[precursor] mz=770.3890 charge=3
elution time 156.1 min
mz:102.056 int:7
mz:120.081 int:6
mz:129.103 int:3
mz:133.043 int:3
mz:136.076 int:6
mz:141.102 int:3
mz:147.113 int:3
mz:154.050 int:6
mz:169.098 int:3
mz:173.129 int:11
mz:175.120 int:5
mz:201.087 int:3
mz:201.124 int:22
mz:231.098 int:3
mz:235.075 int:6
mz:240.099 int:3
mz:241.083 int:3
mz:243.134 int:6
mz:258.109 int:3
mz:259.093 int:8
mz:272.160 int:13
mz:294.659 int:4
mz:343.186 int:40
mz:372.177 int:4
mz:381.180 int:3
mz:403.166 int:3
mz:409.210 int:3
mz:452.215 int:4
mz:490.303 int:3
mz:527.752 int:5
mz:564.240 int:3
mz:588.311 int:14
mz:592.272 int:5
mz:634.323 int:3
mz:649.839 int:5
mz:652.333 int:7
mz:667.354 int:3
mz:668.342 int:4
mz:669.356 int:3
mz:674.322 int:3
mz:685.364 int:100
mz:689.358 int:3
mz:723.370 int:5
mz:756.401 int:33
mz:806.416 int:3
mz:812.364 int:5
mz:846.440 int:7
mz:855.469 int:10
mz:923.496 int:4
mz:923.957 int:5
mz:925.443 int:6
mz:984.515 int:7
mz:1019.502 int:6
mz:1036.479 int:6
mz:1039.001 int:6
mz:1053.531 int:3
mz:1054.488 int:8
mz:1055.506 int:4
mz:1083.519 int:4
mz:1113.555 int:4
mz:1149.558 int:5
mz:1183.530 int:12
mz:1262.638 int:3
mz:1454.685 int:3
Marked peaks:
y1 175.120
y6 588.311
y6^2+ 294.659
y7 685.364
y7^2+ 343.186
y8 756.401
y9 855.469
y10 984.515
y11 1113.555
y20^2+ 1019.502
b2 201.124
b3 272.160
b7 652.333
b8 723.370
b11 1083.519
b14 1454.685
y7-H2O 667.354
y7-NH3 668.342
b7-H2O 634.323
a2 173.129
internal AP-CO 141.102
internal AP 169.098
internal EA 201.087
internal EE-CO 231.098
internal GEA-H2O 240.099
internal EE-H2O 241.083
internal LE 243.134
internal GEA 258.109
internal EE 259.093
internal LEE 372.177
internal PPGE 381.180
internal C(cam)LE 403.166
internal PPGEA 452.215
imm E 102.056
imm C(cam) 133.043
Candidate: SLAPPGEASLC(cam)LEEVAPPASGTR (prob. 0.99)
Modifications: carbamidomethylation on C11 | Observed mass: 2308.145 Da | Order not fixed by the main ion series: S1-L2, P4-E7, S9-C11, P18-T22

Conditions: Source species: Homo sapiens. Conditions of this sample: material: colorectal tissue, microdissected cells (FFPE); clinical group: adenoma. Fragmentation was done with HCD.